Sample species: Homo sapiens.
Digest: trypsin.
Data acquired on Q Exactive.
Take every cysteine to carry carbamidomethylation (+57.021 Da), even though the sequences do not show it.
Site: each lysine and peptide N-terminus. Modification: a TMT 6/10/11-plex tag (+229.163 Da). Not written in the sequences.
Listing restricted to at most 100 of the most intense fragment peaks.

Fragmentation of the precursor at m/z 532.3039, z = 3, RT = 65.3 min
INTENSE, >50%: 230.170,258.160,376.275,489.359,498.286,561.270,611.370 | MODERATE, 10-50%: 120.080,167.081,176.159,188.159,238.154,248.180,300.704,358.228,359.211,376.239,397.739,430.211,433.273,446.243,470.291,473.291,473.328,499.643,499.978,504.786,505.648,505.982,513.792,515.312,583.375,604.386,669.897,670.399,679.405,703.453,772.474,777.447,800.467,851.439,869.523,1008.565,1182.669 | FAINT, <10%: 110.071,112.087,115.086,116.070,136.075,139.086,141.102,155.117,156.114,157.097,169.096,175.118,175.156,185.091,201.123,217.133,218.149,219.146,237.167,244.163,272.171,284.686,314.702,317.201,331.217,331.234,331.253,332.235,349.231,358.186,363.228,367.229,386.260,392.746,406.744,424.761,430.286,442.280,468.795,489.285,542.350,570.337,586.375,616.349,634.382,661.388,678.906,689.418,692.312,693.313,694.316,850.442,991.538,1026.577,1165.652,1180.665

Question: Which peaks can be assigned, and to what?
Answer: 376.275 -> y1, 489.359 -> y2, 604.386 -> y3, 703.453 -> y4, 359.211 -> b1, 515.312 -> b2, 258.160 -> b2²⁺, 314.702 -> b3²⁺, 363.228 -> b4²⁺, 586.375 -> y3-H2O, 772.474 -> y5-H3PO4, 869.523 -> y6-H3PO4, 498.286 -> b2-NH3, 611.370 -> b3-NH3, 397.739 -> b5-H3PO4²⁺, 1008.565 -> b7-H3PO4, 504.786 -> b7-H3PO4²⁺, 331.217 -> a1, 499.643 -> parent-H3PO4³⁺, 112.087 -> immonium R-NH3, 230.170 -> cleaved tag, 499.978 -> parent-H3PO4³⁺ M+1

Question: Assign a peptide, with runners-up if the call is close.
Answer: ERLPS[Phospho]VDLK, probability 0.99

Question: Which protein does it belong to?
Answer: Sodium-dependent phosphate transporter 1 (SLC20A1, Q8WUM9), residues 331 to 339.

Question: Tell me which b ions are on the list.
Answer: b1, b2, b3 and b4.

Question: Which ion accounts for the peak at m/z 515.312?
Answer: The peak at m/z 515.312 is the ion b2, which here means the first 2 residues (ER), charge 1+.

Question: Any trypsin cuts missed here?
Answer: Count: 1. Location: after R2.